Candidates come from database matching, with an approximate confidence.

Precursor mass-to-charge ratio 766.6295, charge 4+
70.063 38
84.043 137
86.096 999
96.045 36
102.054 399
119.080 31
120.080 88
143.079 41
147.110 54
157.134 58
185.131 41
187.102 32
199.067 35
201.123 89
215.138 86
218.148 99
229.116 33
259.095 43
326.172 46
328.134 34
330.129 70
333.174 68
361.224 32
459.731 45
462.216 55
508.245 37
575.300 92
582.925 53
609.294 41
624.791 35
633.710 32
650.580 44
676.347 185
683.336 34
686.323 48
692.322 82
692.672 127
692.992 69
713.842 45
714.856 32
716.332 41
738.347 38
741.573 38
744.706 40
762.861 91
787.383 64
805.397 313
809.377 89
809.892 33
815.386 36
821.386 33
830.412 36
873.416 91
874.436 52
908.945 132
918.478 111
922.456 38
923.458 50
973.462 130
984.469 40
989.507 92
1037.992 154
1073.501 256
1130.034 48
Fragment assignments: 147.110 is y1 +K | 218.148 is y2 +A | 333.174 is y3 +D | 462.216 is y4 +E | 575.300 is y5 +L | 676.347 is y6 +T | 805.397 is y7 +E | 918.478 is y8 +I | 459.731 is y8++ | 989.507 is y9 +A | 738.347 is y26++++ | 201.123 is b2 +LS | 815.386 is b7 | 714.856 is b12++ | 873.416 is b15++ +GPY | 908.945 is b16++ +A | 973.462 is b17++ +E | 1037.992 is b18++ +E | 692.322 is b18+++ | 1073.501 is b19++ +A | 1130.034 is b20++ +I | 830.412 is b22+++ +ET | 787.383 is y7-H2O | 809.377 is y15-H2O++ | 809.892 is y15-NH3++ | 683.336 is b6-NH3 | 215.138 is internal-TL | 229.116 is internal-DL | 330.129 is internal-AEE | 70.063 is P immonium | 84.043 is E-H2O immonium | 86.096 is L/I immonium | 102.054 is E immonium
Call: LSDLRDDLESQRGPYAEEAIETLEDAK (99%)
Molecular formula: C129H207N35O51 | Monoisotopic mass: 3062.4680 Da | Mass error: +6.8 ppm | Matched intensity: 74% | Source protein: HEAT repeat domain-containing protein (HFX_1018, I3R3C6) | Position in protein: 74-100 | Precursor neutral mass: 3062.489 Da

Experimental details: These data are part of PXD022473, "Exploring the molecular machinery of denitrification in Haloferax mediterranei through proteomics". Taxonomy: Haloferax mediterranei ATCC 33500. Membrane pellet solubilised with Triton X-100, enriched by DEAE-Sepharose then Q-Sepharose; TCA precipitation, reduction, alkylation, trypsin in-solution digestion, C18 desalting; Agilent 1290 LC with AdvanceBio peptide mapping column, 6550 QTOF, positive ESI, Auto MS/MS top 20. Sample conditions: strain: R-4 (ATCC 33500); material: membrane fraction (detergent micelles); genotype: wild type; treatment: anaerobic with 50 mM nitrate (denitrifying); time: 6 days anaerobic incubation; medium: 20% salt water with 0.5% yeast extract; extract: Triton X-100 solubilised membrane proteins; method: reversed-phase peptide LC, positive ESI QTOF, Auto MS/MS. The peptides result from digestion with trypsin. Fragmentation: CID.